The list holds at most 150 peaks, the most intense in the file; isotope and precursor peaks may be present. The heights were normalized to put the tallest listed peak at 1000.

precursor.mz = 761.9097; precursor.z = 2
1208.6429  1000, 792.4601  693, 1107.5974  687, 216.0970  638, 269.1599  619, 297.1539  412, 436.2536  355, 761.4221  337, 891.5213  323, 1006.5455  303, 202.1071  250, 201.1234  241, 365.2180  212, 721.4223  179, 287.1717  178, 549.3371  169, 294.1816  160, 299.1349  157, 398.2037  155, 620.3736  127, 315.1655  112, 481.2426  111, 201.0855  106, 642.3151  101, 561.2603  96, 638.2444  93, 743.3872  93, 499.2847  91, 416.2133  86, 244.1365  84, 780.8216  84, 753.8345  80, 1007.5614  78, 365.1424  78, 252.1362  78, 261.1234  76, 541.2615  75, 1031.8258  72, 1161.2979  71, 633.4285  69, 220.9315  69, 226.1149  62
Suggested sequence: GGTVTTDVATAIAAFK
Reliability: confident
Molecular formula: C67H111N17O23
Calculated monoisotopic mass: 1521.8039 Da
Error: +0.6 ppm
Matched intensity: 67%
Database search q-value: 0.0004
Marked peaks: 1208.6429 = y(12); 792.4601 = y(8); 1107.5974 = y(11); 216.0970 = b(3); 297.1539 = b(4)-H2O; 436.2536 = y(4); 891.5213 = y(9); 1006.5455 = y(10); 201.1234 = int TV; 365.2180 = y(3); 721.4223 = y(7); 287.1717 = a(4); 549.3371 = y(5); 294.1816 = y(2); 398.2037 = b(5)-H2O; 620.3736 = y(6); 315.1655 = b(4); 416.2133 = b(5)

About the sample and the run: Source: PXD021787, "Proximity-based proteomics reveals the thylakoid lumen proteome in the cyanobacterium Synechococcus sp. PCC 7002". The study covers Synechococcus sp. and Picosynechococcus sp. PCC 7002. Experimental condition: strain: PCC 7002; material: cells; medium: A+ medium, 37 °C, continuous light; treatment: biotin-phenol 2.5 mM 30 min then H2O2 10 mM 1 min (APEX2 labelling); extract: streptavidin enrichment of biotinylated proteins, on-bead trypsin digest. The sample was digested using trypsin. The experiment used Q Exactive HF-X as its mass spectrometer. The peak lists were processed by MaxQuant, which moves fragments of known charge to their 1+ m/z.